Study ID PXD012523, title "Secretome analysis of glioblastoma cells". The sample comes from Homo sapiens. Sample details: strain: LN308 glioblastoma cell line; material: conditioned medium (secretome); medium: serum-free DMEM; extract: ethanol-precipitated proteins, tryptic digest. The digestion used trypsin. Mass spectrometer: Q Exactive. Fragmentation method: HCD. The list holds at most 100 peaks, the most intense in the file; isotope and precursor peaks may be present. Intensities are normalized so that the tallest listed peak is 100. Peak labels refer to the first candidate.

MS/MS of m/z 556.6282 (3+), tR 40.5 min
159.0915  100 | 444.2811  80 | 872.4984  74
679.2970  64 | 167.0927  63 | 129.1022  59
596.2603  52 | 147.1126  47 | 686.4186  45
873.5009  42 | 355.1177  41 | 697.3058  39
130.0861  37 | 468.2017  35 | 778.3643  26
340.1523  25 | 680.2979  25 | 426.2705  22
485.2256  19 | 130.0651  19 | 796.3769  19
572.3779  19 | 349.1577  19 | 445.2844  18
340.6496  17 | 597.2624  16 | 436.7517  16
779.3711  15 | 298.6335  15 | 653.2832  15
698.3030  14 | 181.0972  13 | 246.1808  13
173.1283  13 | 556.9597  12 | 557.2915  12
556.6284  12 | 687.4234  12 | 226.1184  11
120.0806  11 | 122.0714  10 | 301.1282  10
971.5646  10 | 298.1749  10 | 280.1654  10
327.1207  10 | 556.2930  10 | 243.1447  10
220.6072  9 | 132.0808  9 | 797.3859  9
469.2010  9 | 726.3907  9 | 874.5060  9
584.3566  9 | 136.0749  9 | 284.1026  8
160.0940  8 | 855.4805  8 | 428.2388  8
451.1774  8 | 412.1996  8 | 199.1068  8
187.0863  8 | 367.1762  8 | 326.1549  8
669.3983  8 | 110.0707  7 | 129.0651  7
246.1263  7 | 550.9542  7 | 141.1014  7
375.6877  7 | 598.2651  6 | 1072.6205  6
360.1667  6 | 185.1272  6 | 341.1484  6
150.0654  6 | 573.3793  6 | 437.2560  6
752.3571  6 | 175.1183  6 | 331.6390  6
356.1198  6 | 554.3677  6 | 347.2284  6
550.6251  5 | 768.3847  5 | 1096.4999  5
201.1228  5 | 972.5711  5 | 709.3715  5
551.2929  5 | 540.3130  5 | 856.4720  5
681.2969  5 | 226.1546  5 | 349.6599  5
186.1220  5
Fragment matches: Imm-W at 159.0915; y(4) at 444.2811; y(7) at 872.4984; b(5)-H2O at 679.2970; a(1) at 167.0927; y(1)-H2O at 129.1022; b(4) at 596.2603; y(1) at 147.1126; y(6) at 686.4186; y(7) isotope at 873.5009; b(2) at 355.1177; b(5) at 697.3058; y(1)-NH3 at 130.0861; b(3) at 468.2017; b(6)-H2O at 778.3643; b(5)-H2O 2+ at 340.1523; b(5)-H2O isotope at 680.2979; y(4)-H2O at 426.2705; b(6) at 796.3769; y(5) at 572.3779; b(5) 2+ at 349.1577; y(4) isotope at 445.2844; b(4) isotope at 597.2624; y(7) 2+ at 436.7517; b(6)-H2O isotope at 779.3711; b(4) 2+ at 298.6335; b(5) isotope at 698.3030; int. PT-H2O at 181.0972; y(2) at 246.1808; int. TV-CO at 173.1283; prec 3+ isotope at 556.9597; prec 3+ 2nd isotope at 557.2915; prec 3+ at 556.6284; y(6) isotope at 687.4234; int. WN at 301.1282; y(8) at 971.5646; int. PTV at 298.1749; int. PTV-H2O at 280.1654; a(2) at 327.1207; int. NK at 243.1447; b(6) isotope at 797.3859; b(3) isotope at 469.2010; y(7) 2nd isotope at 874.5060; Imm-W isotope at 160.0940; y(7)-NH3 2+ at 428.2388; int. PT at 199.1068; y(6)-NH3 at 669.3983; Imm-H at 110.0707; prec-NH3 3+ at 550.9542; b(4) 2nd isotope at 598.2651; y(9) at 1072.6205; y(5) isotope at 573.3793; y(7) 2+ isotope at 437.2560; b(2) isotope at 356.1198; y(5)-H2O at 554.3677; y(3) at 347.2284; prec-H2O 3+ at 550.6251; a(6) at 768.3847; b(8) at 1096.4999; int. TV at 201.1228; y(8) isotope at 972.5711; prec-NH3 3+ isotope at 551.2929; b(5)-H2O 2nd isotope at 681.2969; int. KP at 226.1546; b(5) 2+ isotope at 349.6599
Best candidate: (+57.02)-HC(+57.02)LQTVWNKPTVK
Estimated confidence: 0.60
Other possibilities: H(+57.02)C(+57.02)LQTVWNKPTVK, probability 0.30
Positional isomers that this scan does not fully resolve.
From protein: Prosaposin (PSAP, P07602); Residues: 47-59